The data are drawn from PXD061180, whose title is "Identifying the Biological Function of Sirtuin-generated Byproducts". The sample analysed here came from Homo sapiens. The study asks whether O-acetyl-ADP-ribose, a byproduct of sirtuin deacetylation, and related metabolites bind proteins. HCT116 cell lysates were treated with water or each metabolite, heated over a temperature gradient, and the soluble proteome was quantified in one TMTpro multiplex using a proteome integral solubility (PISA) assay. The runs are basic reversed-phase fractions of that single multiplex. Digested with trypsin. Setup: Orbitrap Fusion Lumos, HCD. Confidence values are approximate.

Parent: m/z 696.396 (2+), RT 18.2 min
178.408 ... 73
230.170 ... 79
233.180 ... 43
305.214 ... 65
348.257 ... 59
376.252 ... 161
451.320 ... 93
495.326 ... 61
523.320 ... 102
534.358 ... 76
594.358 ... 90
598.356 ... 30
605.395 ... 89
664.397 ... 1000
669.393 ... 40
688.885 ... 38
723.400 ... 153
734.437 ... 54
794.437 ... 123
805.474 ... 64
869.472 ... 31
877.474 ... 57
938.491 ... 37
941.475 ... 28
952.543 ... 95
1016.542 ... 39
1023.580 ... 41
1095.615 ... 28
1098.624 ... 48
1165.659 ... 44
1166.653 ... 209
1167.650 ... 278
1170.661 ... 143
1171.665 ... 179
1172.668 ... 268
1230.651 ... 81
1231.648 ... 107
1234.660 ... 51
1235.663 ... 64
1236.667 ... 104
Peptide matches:
1. [TMTpro]-AFAEAM[Oxidation]K[TMTpro]: 0.99
Calculated mass: 1390.7776 Da
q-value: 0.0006
From protein: Succinate-semialdehyde dehydrogenase, mitochondrial (ALDH5A1, P51649)
Organism: Homo sapiens
Fragment annotation: [(305.214, "cleaved tag"), (348.257, "a1"), (376.252, "b1"), (451.320, "y1"), (495.326, "a2"), (523.320, "b2"), (534.358, "y2-CH4SO"), (594.358, "b3"), (598.356, "y2"), (605.395, "y3-CH4SO"), (664.397, "parent-CH4SO 2+"), (669.393, "y3"), (723.400, "b4"), (734.437, "y4-CH4SO"), (794.437, "b5"), (805.474, "y5-CH4SO"), (869.472, "y5"), (877.474, "b6-CH4SO"), (941.475, "b6"), (952.543, "y6-CH4SO"), (1016.542, "y6")]